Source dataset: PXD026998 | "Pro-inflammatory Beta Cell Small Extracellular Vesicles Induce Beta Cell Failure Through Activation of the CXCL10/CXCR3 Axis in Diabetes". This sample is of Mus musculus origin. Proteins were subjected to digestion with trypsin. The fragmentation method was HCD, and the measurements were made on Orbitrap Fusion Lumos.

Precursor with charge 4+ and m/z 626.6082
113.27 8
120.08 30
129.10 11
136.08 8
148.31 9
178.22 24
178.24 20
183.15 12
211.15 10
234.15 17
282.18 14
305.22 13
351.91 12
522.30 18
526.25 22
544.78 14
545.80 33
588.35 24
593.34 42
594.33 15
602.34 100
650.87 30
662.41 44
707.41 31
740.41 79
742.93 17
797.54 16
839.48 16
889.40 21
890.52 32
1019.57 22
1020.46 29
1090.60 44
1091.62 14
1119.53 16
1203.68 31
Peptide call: KVPTAHLEDVLPLAEDITTILSK, strong
Mods: none
Precursor error: +3.7 ppm
Taxon: Bos taurus
Specificity: one end was not made by the enzyme
Residues whose order the peaks leave open: K1-V10, D16-I17, T18-L21, S22-K23
Matched peaks: y1-18 129.10, b2-17 211.15, y2 234.15, internal PLA 282.18, internal PLAED 526.25, b10^2+ 545.80, b11^2+ 602.34, b12^2+ 650.87, y6 662.41, b13^2+ 707.41, b14^2+ 742.93, y8 890.52, y9 1019.57, b10 1090.60, b11 1203.68